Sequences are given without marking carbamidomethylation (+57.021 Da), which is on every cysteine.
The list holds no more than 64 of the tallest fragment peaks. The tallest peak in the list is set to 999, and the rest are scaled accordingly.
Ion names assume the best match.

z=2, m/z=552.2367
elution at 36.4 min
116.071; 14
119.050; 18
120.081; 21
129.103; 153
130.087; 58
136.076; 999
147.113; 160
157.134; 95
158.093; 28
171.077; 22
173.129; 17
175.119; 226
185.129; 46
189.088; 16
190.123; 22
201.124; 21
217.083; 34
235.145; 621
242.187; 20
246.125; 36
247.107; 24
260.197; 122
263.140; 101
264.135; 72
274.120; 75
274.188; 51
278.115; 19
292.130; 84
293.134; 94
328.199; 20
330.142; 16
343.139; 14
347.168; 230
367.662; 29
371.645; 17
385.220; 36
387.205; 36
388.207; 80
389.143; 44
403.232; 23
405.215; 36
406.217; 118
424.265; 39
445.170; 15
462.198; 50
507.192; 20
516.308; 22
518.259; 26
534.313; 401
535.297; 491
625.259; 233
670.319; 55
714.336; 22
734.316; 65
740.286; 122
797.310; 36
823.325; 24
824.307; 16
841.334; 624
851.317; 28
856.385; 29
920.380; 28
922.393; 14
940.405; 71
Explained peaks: 136.076: imm(Y), 158.093: y1-NH3, 173.129: int VT-CO, 175.119: y1, 189.088: int TD-CO, 201.124: int VT, 217.083: int TD, 235.145: a2, 263.140: b2, 330.142: y3-NH3, 347.168: y3, 445.170: y4-NH3, 462.198: y4, 625.259: y5, 740.286: y6, 823.325: y7-H2O, 824.307: y7-NH3, 841.334: y7, 922.393: y8-H2O, 940.405: y8
Call: YVTDYDGDR, 99%
Calculated mass: 1102.4567 Da; Error: +1.9 ppm; Share of listed intensity explained: 54%; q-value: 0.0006; Precursor neutral mass: 1102.459 Da

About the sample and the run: The origin of the sample is Bombyx mori. Recorded for this sample: material: whole animal; time: pupa, day 3 post-pupation; stage: pupa. The peptides result from digestion with trypsin. Precursors were fragmented using HCD; instrument: Orbitrap Exploris 480.